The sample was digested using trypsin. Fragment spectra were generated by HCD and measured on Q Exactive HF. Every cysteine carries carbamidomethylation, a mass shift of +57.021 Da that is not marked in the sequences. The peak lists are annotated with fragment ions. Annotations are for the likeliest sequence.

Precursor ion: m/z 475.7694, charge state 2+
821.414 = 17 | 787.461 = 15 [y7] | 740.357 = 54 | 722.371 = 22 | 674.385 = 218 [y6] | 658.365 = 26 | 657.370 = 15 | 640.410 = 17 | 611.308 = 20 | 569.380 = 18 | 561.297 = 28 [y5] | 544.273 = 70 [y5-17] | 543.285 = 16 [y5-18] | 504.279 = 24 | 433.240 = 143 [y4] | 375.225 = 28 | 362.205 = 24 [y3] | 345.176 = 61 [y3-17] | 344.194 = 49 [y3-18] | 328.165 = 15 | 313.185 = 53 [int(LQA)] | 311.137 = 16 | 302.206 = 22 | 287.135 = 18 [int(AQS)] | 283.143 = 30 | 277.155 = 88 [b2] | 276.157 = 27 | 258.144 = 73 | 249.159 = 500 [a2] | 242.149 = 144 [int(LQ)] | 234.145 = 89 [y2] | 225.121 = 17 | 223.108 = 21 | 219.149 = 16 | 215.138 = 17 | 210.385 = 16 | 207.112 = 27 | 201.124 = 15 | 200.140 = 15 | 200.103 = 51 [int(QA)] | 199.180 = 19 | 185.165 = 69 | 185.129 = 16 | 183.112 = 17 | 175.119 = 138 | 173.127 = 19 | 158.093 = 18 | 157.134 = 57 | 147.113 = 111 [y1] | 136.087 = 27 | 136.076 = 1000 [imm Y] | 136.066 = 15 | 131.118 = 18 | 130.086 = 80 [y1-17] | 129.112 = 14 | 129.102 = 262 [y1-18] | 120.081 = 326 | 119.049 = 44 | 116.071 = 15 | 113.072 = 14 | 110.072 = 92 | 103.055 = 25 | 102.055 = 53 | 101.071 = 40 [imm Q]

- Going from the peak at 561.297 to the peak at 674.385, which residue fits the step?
  With a residue mass of 113.084, leucine or isoleucine (L/I) matches the gap of 113.088.

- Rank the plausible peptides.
  YILQAQSK, secure